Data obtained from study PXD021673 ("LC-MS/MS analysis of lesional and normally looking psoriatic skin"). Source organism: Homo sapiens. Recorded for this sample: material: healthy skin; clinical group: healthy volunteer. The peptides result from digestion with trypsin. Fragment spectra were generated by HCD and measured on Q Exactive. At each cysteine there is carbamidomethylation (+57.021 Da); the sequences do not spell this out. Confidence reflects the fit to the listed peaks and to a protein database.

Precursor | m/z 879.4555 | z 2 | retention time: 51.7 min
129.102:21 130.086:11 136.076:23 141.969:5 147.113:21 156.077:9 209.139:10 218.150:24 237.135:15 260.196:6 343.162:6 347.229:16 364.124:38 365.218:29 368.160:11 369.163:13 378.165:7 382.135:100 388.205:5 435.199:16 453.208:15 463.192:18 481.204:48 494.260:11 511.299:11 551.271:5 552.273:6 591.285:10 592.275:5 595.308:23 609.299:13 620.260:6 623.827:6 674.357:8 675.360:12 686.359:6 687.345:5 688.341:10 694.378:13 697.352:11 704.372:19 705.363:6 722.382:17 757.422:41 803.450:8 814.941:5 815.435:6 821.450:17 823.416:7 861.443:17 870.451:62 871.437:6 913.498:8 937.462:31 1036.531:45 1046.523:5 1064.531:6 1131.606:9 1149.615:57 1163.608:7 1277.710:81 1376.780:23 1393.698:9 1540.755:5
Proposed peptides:
#1 EDHVKLVNEVTEFAK [confident]
Modified residues: none
Theoretical neutral mass: 1756.8996 Da
Error: -1.8 ppm
Share of listed intensity explained: 82%
Protein match: Albumin (ALB, P02768)
Precursor neutral mass: 1756.896 Da
Specificity: one end was not made by the enzyme
Order taken from the database: none
Marked peaks:
| m/z | ion |
|---|---|
| 382.135 | b(3) |
| 1277.710 | y(11) |
| 870.451 | prec-18^2 |
| 1149.615 | y(10) |
| 481.204 | b(4) |
| 1036.531 | y(9) |
| 757.422 | y(13)^2 |
| 364.124 | b(3)-18 |
| 937.462 | y(8) |
| 365.218 | y(3) |
| 218.150 | y(2) |
| 1376.780 | y(12) |
| 595.308 | y(5) |
| 129.102 | y(1)-18 |
| 147.113 | y(1) |
| 704.372 | b(6)-18 |
| 463.192 | b(4)-18 |
| 821.450 | b(7) |
| 722.382 | b(6) |
| 453.208 | a(4) |
| 237.135 | int(HV) |
| 694.378 | y(6) |
| 609.299 | b(5) |
| 697.352 | b(12)^2 |
| 494.260 | y(4) |
| 130.086 | y(1)-17 |
| 591.285 | b(5)-18 |
| 209.139 | int(HV-28) |
| 688.341 | b(12)-18^2 |
| 1131.606 | y(10)-18 |
| 1393.698 | b(12) |
| 823.416 | y(7) |
| 378.165 | int(TEF) |
| 1163.608 | b(10) |
| 815.435 | y(14)^2 iso1 |
| 705.363 | b(6)-17 |
| 1064.531 | b(9) |
| 623.827 | b(11)-18^2 |
| 343.162 | int(VNE) |
| 814.941 | y(14)^2 |
| 592.275 | b(5)-17 |
| 1540.755 | b(13) |
| 1046.523 | b(9)-18 |